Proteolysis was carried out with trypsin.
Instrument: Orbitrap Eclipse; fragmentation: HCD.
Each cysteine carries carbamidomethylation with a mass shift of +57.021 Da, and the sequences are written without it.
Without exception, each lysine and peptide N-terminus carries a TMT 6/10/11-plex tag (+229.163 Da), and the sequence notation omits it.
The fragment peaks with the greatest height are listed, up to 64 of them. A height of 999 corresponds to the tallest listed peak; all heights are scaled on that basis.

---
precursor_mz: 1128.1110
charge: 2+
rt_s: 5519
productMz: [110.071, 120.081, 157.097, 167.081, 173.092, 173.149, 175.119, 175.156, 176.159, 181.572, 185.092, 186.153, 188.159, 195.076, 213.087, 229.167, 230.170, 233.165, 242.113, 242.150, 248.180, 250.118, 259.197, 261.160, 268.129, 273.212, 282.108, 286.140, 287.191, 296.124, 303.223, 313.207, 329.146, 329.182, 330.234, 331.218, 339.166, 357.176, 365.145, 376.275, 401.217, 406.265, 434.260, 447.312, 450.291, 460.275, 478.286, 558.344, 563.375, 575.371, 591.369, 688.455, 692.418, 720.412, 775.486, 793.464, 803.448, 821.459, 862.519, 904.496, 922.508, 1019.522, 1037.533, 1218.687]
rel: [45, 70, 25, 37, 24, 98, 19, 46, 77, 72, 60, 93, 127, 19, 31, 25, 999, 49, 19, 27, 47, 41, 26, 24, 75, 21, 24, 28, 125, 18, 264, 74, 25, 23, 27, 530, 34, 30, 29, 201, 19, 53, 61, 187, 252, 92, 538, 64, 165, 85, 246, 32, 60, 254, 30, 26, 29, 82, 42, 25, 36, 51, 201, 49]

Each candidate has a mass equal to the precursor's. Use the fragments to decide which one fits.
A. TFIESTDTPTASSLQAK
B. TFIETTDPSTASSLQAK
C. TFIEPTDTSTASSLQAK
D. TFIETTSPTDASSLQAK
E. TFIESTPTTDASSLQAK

B; TFIETTDPSTASSLQAK.

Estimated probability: 99%
Peaks accounted for:
| m/z | ion |
|---|---|
| 120.081 | F immonium |
| 157.097 | int PS-28 |
| 167.081 | int PS-18 |
| 173.092 | int TA |
| 185.092 | int PS |
| 213.087 | int DP |
| 230.170 | cleaved tag |
| 233.165 | int FI-28 |
| 242.150 | int LQ |
| 261.160 | int FI |
| 268.129 | int PST-18 |
| 286.140 | int PST |
| 303.223 | a1 |
| 329.182 | int SLQ |
| 331.218 | b1 |
| 357.176 | int PSTA |
| 376.275 | y1 |
| 447.312 | y2 |
| 450.291 | a2 |
| 460.275 | b2-18 |
| 478.286 | b2 |
| 558.344 | y3-17 |
| 563.375 | a3 |
| 575.371 | y3 |
| 591.369 | b3 |
| 688.455 | y4 |
| 692.418 | a4 |
| 720.412 | b4 |
| 775.486 | y5 |
| 793.464 | a5 |
| 803.448 | b5-18 |
| 821.459 | b5 |
| 862.519 | y6 |
| 904.496 | b6-18 |
| 922.508 | b6 |
| 1019.522 | b7-18 |
| 1037.533 | b7 |
| 1218.687 | y10 |